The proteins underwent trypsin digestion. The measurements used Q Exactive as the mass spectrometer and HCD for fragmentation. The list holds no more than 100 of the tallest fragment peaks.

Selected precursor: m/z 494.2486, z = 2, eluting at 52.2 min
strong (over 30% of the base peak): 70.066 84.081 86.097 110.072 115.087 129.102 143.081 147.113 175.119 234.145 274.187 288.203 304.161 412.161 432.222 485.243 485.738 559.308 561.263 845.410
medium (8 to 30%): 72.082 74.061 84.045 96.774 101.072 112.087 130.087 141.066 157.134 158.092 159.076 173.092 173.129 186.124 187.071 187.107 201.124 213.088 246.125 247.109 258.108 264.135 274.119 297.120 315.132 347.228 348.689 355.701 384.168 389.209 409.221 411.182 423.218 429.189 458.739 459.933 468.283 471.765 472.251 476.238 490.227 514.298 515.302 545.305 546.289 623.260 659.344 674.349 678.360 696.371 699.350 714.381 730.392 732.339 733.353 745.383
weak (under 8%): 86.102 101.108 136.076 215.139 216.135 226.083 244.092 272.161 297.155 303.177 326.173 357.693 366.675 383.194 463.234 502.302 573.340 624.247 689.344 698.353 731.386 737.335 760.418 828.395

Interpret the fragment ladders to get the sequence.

Precursor (2+) at m/z 494.2486: neutral mass 986.483 Da.

In the y series, reading runs from the C-terminus and begins at water plus a proton (19.018):
y1 175.119: +156.101 = R
y2 274.187: +99.068 = V
y3 389.209: +115.022 = D
y? 545.305: +156.096 = a mass that would fit R, or G + V
y? 659.344: +114.039 = N
y? 730.392: +71.048 = A
y? 845.410: +115.018 = D
Gap from the last y ion to MH+: 142.08 = a gap consistent with A + A

b ladder, read from the N-terminal end, beginning with a proton (1.007):
b2 143.081: +142.074 = a gap consistent with A + A
b3 258.108: +115.027 = D

The steps fix [gap 142.074]DAN[gap 156.096]DVR, where a mass stands for residues that they leave open.

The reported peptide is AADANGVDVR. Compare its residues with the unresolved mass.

The gap of 142.074 is AA, calculated 142.074.
The gap of 156.096 is GV, calculated 156.090.
Its calculated mass is 986.478 Da, and the precursor gives 986.483.

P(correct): 0.99
Fragment annotation:
immonium V 72.082
immonium R-17 112.087
a2 115.087
b2 143.081
y1-17 158.092
y1 175.119
b3 258.108
y2 274.187
y3 389.209
parent-18^2+ 485.243
parent-17^2+ 485.738
y5 545.305
y6 659.344
y7 730.392
y7 iso1 731.386
y8-17 828.395
y8 845.410